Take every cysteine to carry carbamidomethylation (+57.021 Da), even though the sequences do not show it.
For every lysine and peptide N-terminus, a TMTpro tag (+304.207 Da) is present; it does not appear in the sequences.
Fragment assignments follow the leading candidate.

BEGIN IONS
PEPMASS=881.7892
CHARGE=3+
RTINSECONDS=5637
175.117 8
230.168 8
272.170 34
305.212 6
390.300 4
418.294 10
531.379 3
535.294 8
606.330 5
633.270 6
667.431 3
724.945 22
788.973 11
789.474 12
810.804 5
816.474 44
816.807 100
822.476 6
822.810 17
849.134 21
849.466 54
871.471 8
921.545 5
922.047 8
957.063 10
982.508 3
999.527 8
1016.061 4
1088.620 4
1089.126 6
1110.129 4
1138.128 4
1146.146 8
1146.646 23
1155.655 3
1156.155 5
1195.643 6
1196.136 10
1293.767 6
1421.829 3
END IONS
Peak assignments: 175.117 [y1+]; 272.170 [y2+]; 633.270 [y5+]; 418.294 [b1+]; 531.379 [b2+]; 667.431 [b6++]; 724.945 [b7++]; 788.973 [b8++]; 535.294 [y5-H3PO4+]; 606.330 [y6-H3PO4+]; 921.545 [b11-H3PO4++]; 957.063 [b12-H3PO4++]; 390.300 [a1+]; 849.134 [precursor-H3PO4+++]; 789.474 [internal KLDQ]; 305.212 [intact tag]; 849.466 [precursor-H3PO4+++ iso1]; 922.047 [b11-H3PO4++ iso1]
Assignment: ILQEKLDQPVS[+79.9663]APPS[+79.9663]PR
Confidence in the match: very high, 99%
Modified residues: phosphorylation on S11 and phosphorylation on S15
Chemical formula: C99[13C]14H191N25[15N]4O38P2
Calculated mass: 2642.3731 Da
Matched intensity: 45%
Bond coverage: 8 of 16
Precursor neutral mass: 2642.346 Da
Stretches of unproven order: Q3-L6, P9-A12, P13-S15

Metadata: Species in the dataset: Homo sapiens and Bos taurus. Sample details: strain: Expi293; material: cell line tryptic peptides; treatment: pooled quench conditions; extract: phosphopeptide enriched (Zr IMAC); pooled channels: Tris, hydroxylamine, methylamine quench. The peptides come from proteins digested with trypsin. Run on Orbitrap Ascend, fragmented with HCD.